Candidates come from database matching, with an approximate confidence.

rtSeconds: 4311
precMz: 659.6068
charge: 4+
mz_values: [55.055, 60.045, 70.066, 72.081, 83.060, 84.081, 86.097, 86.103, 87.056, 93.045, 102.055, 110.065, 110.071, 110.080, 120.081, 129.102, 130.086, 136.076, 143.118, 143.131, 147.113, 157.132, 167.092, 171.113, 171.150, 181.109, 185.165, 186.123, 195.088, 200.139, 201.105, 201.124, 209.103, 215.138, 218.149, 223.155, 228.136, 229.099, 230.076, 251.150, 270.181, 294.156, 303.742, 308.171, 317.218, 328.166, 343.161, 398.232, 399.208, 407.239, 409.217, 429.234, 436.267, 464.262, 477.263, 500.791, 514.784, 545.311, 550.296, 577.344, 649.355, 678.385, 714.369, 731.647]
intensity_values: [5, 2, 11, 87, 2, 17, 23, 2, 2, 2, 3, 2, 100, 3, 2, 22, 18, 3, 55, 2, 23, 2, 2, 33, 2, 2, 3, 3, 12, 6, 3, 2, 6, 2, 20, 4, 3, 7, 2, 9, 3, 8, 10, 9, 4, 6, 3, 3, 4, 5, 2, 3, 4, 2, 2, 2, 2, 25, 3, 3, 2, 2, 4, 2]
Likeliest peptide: AVVGHLIEAHVLDNVDSAHLPMVAK
Est. probability: 0.90
Molecular formula: C117H191N33O34S
Precursor error: +1.1 ppm
Share of listed intensity explained: 89%
Bonds covered: 10 of 24
Source protein: ATP synthase gamma chain (atpG, A0ABM9MW43)
Peak identities: 60.045 is immonium S, 70.066 is immonium P, 72.081 is immonium V, 84.081 is immonium K-17, 86.097 is immonium L/I, 87.056 is immonium N, 102.055 is immonium E, 110.071 is immonium H, 129.102 is y1-18, 130.086 is y1-17, 143.118 is a2, 147.113 is y1, 167.092 is GH-28 internal, 171.113 is b2, 181.109 is AH-28 internal, 195.088 is GH internal, 200.139 is y2-18, 201.105 is PM-28 internal, 201.124 is y2-17, 209.103 is AH internal, 218.149 is y2, 223.155 is HL-28 internal, 229.099 is PM internal, 230.076 is DN internal, 251.150 is HL internal, 270.181 is b3, 294.156 is VGH internal, 308.171 is GHL internal, 317.218 is y3, 328.166 is PMV internal, 343.161 is LDN internal, 398.232 is y7^2, 399.208 is PMVA internal, 407.239 is VGHL internal, 409.217 is SAHL internal, 436.267 is a5, 464.262 is b5, 477.263 is y9^2, 545.311 is y5, 577.344 is b6

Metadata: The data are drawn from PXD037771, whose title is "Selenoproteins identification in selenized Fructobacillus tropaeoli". Origin (species): Fructobacillus tropaeoli. Sample details: strain: CRL 2034; material: cell-free extract; medium: MRSf; time: 24 h growth; extract: size-exclusion chromatography selenium peak fraction, trypsin digest. Proteins were subjected to digestion with trypsin. Tandem mass spectra were obtained on Q Exactive HF by means of HCD fragmentation.